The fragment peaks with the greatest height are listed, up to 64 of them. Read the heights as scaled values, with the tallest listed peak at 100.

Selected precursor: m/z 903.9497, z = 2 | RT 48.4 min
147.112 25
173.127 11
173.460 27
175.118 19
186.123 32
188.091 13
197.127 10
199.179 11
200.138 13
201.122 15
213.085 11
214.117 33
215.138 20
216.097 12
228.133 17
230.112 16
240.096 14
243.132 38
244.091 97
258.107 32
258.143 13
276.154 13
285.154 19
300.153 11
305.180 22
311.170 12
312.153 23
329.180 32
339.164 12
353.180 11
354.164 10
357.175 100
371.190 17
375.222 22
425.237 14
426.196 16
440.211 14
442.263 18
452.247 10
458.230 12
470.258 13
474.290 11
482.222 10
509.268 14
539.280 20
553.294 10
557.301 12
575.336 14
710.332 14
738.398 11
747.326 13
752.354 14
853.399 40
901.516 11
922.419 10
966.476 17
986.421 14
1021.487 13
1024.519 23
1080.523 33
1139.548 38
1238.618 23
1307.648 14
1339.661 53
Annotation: 147.112 y1 +K; 305.180 y3 +SA; 452.247 y4 +F; 509.268 y5 +G; 752.354 y7 +NE; 853.399 y8 +T; 966.476 y9 +I; 1080.523 y10 +N; 1307.648 y12 +NI; 258.107 b2 +QE; 371.190 b3 +L; 200.138 y2-H2O; 201.122 y2-NH3; 240.096 b2-H2O; 353.180 b3-H2O; 354.164 b3-NH3; 482.222 b4-H2O; 710.332 b6-NH3; 230.112 a2; 311.170 int(NIT-H2O); 329.180 int(NIT); 339.164 int(LEN-H2O); 357.175 int(LEN); 442.263 int(INIT); 470.258 int(LENI)
Proposed peptide: QELENINITNEGFSAK, 0.99
Calculated mass: 1805.8796 Da
Error: +2.9 ppm
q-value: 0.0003
Neutral mass: 1805.885 Da
Residues whose order the peaks leave open: Q1-E2, N5-I6, N10-E11, S14-A15

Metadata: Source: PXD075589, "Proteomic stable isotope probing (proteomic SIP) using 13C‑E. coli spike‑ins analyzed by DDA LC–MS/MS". Fecal and culture pellets lysed in SDS/DTT with sonication, TCA/acetone precipitation, urea resolubilisation, iodoacetamide alkylation, FASP trypsin digestion, desalting; spike-in mixes analysed by nanoLC-MS/MS (XSelect CSH C18) on Orbitrap Fusion in DDA mode. Sample conditions: organism: mouse gut microbiome with Escherichia coli spike-in; material: feces peptides spiked with E. coli peptides; treatment: 13C-labeled E. coli peptide spike-in; dose: 50 atom% 13C. enzyme=trypsin. Mass spectrometer Orbitrap Fusion, fragmentation HCD.